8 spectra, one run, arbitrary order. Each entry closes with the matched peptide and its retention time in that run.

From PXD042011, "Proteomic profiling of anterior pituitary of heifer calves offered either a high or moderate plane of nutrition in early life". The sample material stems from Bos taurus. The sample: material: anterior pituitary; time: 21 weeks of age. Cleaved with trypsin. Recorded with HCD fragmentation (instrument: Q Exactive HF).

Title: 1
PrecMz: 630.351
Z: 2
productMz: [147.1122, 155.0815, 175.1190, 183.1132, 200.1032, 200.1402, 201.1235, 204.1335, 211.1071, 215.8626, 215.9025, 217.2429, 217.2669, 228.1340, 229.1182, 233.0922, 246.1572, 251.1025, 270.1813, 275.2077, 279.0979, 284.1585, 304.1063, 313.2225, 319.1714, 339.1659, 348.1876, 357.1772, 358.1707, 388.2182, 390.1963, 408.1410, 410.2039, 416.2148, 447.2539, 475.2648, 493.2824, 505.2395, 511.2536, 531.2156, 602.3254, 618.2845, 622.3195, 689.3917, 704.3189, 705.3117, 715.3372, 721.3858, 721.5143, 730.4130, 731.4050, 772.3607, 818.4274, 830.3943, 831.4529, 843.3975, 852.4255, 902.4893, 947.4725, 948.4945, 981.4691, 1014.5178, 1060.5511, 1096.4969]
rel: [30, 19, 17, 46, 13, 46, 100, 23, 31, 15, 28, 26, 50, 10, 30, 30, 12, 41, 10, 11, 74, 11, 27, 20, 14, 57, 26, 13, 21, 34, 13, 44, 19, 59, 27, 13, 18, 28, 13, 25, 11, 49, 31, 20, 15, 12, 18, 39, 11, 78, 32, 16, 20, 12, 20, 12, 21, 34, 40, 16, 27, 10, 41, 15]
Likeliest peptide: AKIEETITQAR
Assignment confidence: almost certain
Other contenders: none
Peak annotations:
  175.1190 y1
  183.1132 b2-NH3
  200.1402 b2
  246.1572 y2
  313.2225 b3
  475.2648 y4
  689.3917 y6
  818.4274 y7
  947.4725 y8
  1060.5511 y9
Looks chimeric with: EVQATPSVVSNK/2 at m/z 629.84, with y1 147.1122, b2 229.1182, y3 348.1876, b3 357.1772, y4 447.2539, y8 831.4529, y9 902.4893
Eluted at 19.5 min

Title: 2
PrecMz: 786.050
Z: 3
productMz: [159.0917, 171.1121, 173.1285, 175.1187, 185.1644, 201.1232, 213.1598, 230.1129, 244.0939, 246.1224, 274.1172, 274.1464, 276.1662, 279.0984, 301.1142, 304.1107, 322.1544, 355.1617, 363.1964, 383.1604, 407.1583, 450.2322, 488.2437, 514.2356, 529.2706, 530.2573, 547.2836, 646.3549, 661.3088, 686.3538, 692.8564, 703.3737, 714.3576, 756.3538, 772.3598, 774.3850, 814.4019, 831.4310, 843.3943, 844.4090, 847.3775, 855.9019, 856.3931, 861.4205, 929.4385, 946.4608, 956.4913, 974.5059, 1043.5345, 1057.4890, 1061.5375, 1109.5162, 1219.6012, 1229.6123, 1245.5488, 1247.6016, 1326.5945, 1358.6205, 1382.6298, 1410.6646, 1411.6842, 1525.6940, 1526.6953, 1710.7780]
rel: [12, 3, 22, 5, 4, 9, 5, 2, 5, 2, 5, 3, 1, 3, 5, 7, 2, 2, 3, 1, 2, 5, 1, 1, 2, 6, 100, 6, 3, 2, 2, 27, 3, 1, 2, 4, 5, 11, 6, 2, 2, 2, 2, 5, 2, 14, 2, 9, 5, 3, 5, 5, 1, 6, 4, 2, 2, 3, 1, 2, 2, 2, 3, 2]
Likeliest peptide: TVTQFHFLSWYDQGVPSSTR
Assignment confidence: almost certain
Other contenders: none
Peak annotations:
  159.0917 W immonium
  173.1285 a2
  175.1187 y1
  201.1232 b2
  230.1129 int(TQ)
  244.0939 int(DQ)
  246.1224 int(SW-CO)
  274.1172 int(SW)
  274.1464 y5++
  276.1662 y2
  279.0984 int(YD)
  301.1142 int(DQG)
  363.1964 y3
  407.1583 int(YDQ)
  450.2322 y4
  529.2706 y5-H2O
  530.2573 y5-NH3
  547.2836 y5
  646.3549 y6
  686.3538 y7-NH3
  703.3737 y7
  714.3576 b6
  814.4019 y8-NH3
  831.4310 y8
  844.4090 b7-NH3
  847.3775 b14-NH3++
  855.9019 b14++
  861.4205 b7
  929.4385 y9-NH3
  946.4608 y9
  956.4913 b8-H2O
  974.5059 b8
  1043.5345 b9-H2O
  1061.5375 b9
  1109.5162 y10
  1229.6123 b10-H2O
  1247.6016 b10
  1382.6298 y12
  1410.6646 b11
  1525.6940 b12
  1526.6953 b12 M+1
  1710.7780 b14
Eluted at 79.5 min

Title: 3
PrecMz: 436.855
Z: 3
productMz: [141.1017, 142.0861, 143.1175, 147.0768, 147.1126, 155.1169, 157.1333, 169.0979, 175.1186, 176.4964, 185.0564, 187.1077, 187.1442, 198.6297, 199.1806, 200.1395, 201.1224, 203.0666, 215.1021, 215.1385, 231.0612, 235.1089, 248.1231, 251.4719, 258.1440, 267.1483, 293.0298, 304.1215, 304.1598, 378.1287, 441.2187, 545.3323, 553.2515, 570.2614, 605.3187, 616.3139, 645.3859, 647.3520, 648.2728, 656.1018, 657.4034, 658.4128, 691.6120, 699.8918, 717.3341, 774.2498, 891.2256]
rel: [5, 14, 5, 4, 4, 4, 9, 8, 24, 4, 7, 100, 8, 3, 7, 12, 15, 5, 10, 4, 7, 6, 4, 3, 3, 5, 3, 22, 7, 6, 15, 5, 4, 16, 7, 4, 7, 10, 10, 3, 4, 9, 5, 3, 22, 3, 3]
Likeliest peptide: DVDDFFEHER
Assignment confidence: almost certain
Other contenders: none
Peak annotations:
  175.1186 y1
  187.1077 a2
  203.0666 int(DD-CO)
  215.1021 b2
  231.0612 int(DD)
  304.1598 y2
  378.1287 int(DDF)
  441.2187 y3
  570.2614 y4
  717.3341 y5
Eluted at 47.8 min

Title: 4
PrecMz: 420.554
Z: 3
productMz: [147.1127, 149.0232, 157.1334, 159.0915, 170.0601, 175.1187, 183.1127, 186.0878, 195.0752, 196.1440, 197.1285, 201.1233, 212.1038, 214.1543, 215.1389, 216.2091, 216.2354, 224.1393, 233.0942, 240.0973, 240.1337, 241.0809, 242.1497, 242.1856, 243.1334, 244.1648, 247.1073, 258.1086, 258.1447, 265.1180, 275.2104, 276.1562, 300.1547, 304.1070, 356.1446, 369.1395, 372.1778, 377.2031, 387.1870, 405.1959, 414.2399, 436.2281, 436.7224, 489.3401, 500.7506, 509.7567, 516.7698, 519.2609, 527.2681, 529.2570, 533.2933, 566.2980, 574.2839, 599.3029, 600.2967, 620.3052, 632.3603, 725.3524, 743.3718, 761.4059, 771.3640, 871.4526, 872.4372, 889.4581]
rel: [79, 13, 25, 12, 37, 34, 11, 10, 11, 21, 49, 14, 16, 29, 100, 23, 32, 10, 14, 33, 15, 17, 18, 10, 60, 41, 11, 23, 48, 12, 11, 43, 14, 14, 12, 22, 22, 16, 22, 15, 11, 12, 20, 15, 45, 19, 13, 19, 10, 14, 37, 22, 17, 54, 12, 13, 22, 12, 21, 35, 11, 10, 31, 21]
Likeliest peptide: GALEQEVKEEK
Assignment confidence: almost certain
Other contenders: none
Peak annotations:
  147.1127 y1
  214.1543 a3
  224.1393 b3-H2O
  242.1497 b3
  258.1447 y2-H2O
  276.1562 y2
  387.1870 y3-H2O
  405.1959 y3
  436.2281 y7-H2O++
  436.7224 y7-NH3++
  500.7506 y8-H2O++
  509.7567 y8++
  533.2933 y4
  566.2980 y9++
  632.3603 y5
  761.4059 y6
  871.4526 y7-H2O
  872.4372 y7-NH3
  889.4581 y7
Eluted at 16.1 min

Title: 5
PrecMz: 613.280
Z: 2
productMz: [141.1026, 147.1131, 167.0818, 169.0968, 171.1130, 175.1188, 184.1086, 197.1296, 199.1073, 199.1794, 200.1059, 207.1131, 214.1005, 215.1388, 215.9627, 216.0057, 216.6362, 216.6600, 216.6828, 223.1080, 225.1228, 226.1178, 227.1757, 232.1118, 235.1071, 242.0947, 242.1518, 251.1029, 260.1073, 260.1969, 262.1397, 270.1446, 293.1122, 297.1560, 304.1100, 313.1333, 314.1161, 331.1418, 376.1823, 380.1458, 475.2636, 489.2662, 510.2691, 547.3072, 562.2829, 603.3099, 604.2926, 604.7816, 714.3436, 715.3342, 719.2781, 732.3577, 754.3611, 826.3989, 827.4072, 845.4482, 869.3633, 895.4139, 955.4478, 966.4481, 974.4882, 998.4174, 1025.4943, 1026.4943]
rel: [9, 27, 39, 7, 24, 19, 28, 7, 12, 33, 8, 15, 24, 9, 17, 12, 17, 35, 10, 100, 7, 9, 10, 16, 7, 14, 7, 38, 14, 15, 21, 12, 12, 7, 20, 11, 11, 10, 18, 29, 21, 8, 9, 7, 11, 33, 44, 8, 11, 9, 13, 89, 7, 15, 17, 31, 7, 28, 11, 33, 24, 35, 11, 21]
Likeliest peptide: QMAYENLNDK
Assignment confidence: almost certain
Other contenders: none
Peak annotations:
  147.1131 y1
  232.1118 a2
  242.0947 b2-H2O
  260.1073 b2
  262.1397 y2
  313.1333 b3-H2O
  314.1161 b3-NH3
  331.1418 b3
  376.1823 y3
  489.2662 y4
  603.3099 y5
  714.3436 y6-H2O
  715.3342 y6-NH3
  719.2781 b6-H2O
  732.3577 y6
  895.4139 y7
  966.4481 y8
Eluted at 22.9 min

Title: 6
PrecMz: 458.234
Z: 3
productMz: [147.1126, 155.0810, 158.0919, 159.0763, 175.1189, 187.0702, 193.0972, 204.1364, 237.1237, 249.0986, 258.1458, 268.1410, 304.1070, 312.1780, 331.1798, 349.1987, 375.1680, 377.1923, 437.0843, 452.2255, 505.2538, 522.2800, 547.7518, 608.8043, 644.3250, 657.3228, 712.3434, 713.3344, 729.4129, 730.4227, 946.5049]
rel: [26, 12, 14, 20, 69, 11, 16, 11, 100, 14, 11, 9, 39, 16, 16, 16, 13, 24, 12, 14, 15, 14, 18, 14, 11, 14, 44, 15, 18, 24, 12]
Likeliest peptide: RGYQRPYNYR
Assignment confidence: almost certain
Other contenders: none
Peak annotations:
  158.0919 y1-NH3
  175.1189 y1
  331.1798 b5++
  349.1987 a3
  375.1680 int(PYN)
  377.1923 b3
  452.2255 y3
  505.2538 b4
  608.8043 y9++
  644.3250 b5-NH3
  712.3434 y5
Eluted at 14.0 min

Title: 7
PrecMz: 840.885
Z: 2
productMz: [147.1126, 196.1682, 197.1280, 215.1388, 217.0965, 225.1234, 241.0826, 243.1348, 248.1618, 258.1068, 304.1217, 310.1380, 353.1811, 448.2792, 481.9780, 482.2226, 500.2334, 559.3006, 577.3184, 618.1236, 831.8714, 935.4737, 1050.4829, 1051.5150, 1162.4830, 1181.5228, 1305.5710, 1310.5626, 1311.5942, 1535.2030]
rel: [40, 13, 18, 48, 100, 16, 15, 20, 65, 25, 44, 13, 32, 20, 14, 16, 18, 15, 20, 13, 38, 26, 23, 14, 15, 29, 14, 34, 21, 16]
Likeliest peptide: ELQEMDKDDESLTK
Assignment confidence: almost certain
Other contenders: none
Peak annotations:
  147.1126 y1
  215.1388 a2
  225.1234 b2-H2O
  243.1348 b2
  248.1618 y2
  258.1068 int(QE)
  353.1811 b3-H2O
  448.2792 y4
  482.2226 b4-H2O
  500.2334 b4
  559.3006 y5-H2O
  577.3184 y5
  831.8714 precursor-H2O++
  935.4737 y8
  1050.4829 y9
  1181.5228 y10
  1310.5626 y11
Eluted at 23.7 min

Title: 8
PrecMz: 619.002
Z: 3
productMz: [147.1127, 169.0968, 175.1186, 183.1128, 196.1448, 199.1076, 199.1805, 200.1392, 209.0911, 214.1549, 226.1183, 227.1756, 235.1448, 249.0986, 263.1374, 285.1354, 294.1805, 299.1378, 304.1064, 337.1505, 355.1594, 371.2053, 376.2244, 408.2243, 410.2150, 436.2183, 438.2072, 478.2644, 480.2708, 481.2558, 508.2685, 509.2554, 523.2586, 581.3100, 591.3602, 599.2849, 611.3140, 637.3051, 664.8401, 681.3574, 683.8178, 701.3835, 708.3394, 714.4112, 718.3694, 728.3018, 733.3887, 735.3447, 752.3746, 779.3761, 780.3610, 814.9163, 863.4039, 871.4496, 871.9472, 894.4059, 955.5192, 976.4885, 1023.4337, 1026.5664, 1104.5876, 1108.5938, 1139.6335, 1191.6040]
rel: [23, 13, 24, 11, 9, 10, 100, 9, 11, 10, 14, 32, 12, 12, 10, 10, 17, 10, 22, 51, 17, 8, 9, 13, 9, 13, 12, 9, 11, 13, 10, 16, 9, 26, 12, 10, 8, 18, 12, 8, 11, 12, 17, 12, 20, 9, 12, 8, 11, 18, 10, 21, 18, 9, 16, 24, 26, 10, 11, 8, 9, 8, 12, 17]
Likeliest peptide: ILGSGVHSSSVLHGMVFK
Assignment confidence: almost certain
Other contenders: none
Peak annotations:
  147.1127 y1
  199.1805 a2
  227.1756 b2
  294.1805 y2
  376.2244 y3-NH3
  581.3100 y5
  664.8401 y12++
  718.3694 y6
  733.3887 b8-H2O
  814.9163 y16++
  871.4496 y17++
  871.9472 y17++ M+1
  1104.5876 y10
  1191.6040 y11
Eluted at 52.3 min